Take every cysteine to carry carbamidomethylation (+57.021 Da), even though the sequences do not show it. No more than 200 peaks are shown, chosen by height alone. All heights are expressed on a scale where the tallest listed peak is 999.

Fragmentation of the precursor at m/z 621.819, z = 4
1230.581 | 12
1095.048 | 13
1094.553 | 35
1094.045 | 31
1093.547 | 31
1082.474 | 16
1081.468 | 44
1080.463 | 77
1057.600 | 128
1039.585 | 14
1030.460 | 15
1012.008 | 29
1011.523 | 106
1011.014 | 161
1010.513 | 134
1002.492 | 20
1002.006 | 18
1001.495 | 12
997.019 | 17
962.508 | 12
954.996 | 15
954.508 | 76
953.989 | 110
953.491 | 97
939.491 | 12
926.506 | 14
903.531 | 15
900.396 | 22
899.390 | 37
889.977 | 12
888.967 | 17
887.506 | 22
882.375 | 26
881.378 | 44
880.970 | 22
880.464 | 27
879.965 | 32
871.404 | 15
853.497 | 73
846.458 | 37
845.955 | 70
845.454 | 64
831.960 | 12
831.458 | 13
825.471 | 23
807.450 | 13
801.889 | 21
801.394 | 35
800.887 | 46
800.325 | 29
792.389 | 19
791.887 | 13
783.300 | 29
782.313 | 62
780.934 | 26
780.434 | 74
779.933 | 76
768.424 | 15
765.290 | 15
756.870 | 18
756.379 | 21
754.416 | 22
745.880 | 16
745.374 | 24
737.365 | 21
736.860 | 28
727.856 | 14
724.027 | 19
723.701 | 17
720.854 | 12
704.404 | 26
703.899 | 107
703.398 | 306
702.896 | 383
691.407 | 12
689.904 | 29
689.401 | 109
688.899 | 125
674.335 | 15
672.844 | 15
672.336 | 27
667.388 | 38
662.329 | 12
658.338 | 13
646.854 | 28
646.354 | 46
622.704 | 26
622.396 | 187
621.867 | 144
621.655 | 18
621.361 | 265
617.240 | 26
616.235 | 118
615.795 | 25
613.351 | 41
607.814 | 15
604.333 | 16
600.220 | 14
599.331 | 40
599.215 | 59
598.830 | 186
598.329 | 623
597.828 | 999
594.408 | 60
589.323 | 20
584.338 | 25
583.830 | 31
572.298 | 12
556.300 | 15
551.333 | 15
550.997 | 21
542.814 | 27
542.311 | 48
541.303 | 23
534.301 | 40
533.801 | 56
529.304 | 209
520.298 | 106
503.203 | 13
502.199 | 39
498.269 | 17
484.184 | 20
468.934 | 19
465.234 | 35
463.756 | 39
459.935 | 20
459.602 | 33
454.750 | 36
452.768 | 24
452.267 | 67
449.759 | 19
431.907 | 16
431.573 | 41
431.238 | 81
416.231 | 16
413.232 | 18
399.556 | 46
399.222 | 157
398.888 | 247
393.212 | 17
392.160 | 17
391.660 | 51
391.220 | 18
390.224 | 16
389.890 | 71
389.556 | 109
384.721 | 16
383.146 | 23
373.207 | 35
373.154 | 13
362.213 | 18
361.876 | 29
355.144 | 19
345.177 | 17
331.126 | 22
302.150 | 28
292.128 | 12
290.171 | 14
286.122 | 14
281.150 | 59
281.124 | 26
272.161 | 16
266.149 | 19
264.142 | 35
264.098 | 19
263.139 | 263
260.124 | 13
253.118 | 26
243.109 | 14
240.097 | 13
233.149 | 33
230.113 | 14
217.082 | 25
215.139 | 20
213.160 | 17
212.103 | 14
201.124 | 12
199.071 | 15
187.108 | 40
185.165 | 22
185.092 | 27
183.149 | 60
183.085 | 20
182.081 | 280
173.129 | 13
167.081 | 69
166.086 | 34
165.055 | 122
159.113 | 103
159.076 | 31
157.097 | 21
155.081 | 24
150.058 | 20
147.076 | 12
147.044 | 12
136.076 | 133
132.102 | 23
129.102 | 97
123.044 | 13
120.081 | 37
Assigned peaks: 597.83 is b9^2+ | 598.33 is b9^2+ M+1 | 702.90 is b11^2+ | 703.40 is b11^2+ M+1 | 182.08 is y1 | 263.14 is y2-18 | 398.89 is b9^3+ | 598.83 is b9^2+ M+2 | 1011.01 is b17^2+ M+1 | 399.22 is b9^3+ M+1 | 1010.51 is b17^2+ | 136.08 is imm. Y | 616.24 is internal PGMSEN | 953.99 is b16^2+ M+1 | 703.90 is b11^2+ M+2 | 1011.52 is b17^2+ M+2 | 159.11 is internal SV-28 | 953.49 is b16^2+ | 431.24 is b10^3+ | 1080.46 is y10 | 779.93 is b13^2+ | 780.43 is b13^2+ M+1 | 845.96 is b14^2+ M+1 | 167.08 is internal PS-18 | 452.27 is b7^2+ | 845.45 is b14^2+ | 281.15 is y2 | 533.80 is b8^2+ | 399.56 is b9^3+ M+2 | 646.35 is b10^2+ | 1081.47 is y10 M+1 | 431.57 is b10^3+ M+1 | 534.30 is b8^2+ M+1 | 599.33 is b9^2+ M+3 | 187.11 is internal SV | 502.20 is internal PGMSE | 846.46 is b14^2+ M+2 | 465.23 is y4 | 264.14 is y2-18 M+1 | 1094.55 is b19-18^2+ M+2 | 879.97 is b15-18^2+ | 1094.05 is b19-18^2+ M+1 | 1093.55 is b19-18^2+ | 646.85 is b10^2+ M+1 | 185.09 is internal PS | 880.46 is b15-18^2+ M+1 | 617.24 is internal PGMSEN M+1 | 704.40 is b11^2+ M+3 | 780.93 is b13^2+ M+2 | 217.08 is internal SE | 155.08 is internal PG | 452.77 is b7^2+ M+1 | 331.13 is internal SEN | 880.97 is b15-18^2+ M+2 | 157.10 is internal PS-28 | 183.09 is y1 M+1 | 468.93 is b11^3+ | 1002.01 is b17-17^2+ | 391.22 is internal RPH | 888.97 is b15^2+ | 431.91 is b10^3+ M+2 | 1082.47 is y10 M+2 | 199.07 is internal SE-18 | 903.53 is b7 | 286.12 is internal PGM | 212.10 is internal NP | 373.15 is internal PGMS | 503.20 is internal PGMSE M+1 | 1095.05 is b19-18^2+ M+3 | 292.13 is internal YQ
Matches:
1) KIRRPHDYQPLPGMSENPSVY [99%]
Mods: none
Formula: C110H170N32O32S
Theoretical neutral mass: 2483.2380 Da
Explained intensity: 59%
Bonds covered: 12 of 20
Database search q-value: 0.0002
Taxon: Homo sapiens

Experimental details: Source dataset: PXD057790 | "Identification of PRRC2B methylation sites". The sample was prepared from Homo sapiens. Conditions of this sample: strain: HEK 293T; extract: chymotrypsin digest. The protease used was chymotrypsin. The instrument was Q Exactive, and the fragmentation method was HCD.